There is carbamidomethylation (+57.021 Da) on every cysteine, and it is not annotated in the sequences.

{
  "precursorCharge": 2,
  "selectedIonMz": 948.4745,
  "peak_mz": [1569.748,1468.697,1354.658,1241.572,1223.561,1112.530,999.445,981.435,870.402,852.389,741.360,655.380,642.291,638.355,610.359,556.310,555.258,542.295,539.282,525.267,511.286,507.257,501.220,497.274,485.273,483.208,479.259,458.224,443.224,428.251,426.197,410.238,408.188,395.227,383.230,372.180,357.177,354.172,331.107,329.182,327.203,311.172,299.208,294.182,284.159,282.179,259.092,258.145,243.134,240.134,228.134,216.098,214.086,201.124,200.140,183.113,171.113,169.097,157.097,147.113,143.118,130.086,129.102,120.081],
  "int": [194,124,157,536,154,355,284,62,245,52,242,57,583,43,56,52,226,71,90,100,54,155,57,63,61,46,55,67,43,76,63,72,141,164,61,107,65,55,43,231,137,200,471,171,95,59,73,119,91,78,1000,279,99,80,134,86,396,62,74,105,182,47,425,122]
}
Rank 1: VAGVTNIELEEVSCTFK - secure
Calculated mass: 1894.9346 Da
Error: -0.1 ppm
Explained intensity: 85%
Precursor neutral mass: 1894.934 Da
Labelled peaks: 120.081 imm. F, 129.102 y1-H2O, 130.086 y1-NH3, 143.118 a2, 147.113 y1, 157.097 internal-GV, 171.113 b2, 183.113 internal-VT-H2O, 200.140 a3, 201.124 internal-VT, 216.098 internal-TN, 228.134 b3, 240.134 internal-GVT-H2O, 243.134 internal-IE, 258.145 internal-GVT, 259.092 internal-EE, 294.182 y2, 299.208 a4, 311.172 internal-TNI-H2O, 327.203 b4, 329.182 internal-TNI, 357.177 internal-NIE, 395.227 y3, 410.238 b5-H2O, 428.251 b5, 458.224 internal-TNIE, 501.220 internal-ELEE, 525.267 b6-NH3, 542.295 b6, 555.258 y4, 638.355 b7-NH3, 642.291 y5, 655.380 b7, 741.360 y6, 852.389 y7-H2O, 870.402 y7, 981.435 y8-H2O, 999.445 y8, 1112.530 y9, 1223.561 y10-H2O, 1241.572 y10, 1354.658 y11, 1468.697 y12, 1569.748 y13

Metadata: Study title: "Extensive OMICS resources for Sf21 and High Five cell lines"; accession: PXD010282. Species listed for the study: Spodoptera frugiperda and Trichoplusia ni. Experimental condition: strain: Sf21; material: cells; extract: tryptic peptides, high pH reversed-phase prefractionated; method: MaxQuant Andromeda peak list, HCD FTMS. Peptides were produced with trypsin as the protease. Fragment m/z values are singly charged equivalents where a charge could be assigned, and as recorded otherwise.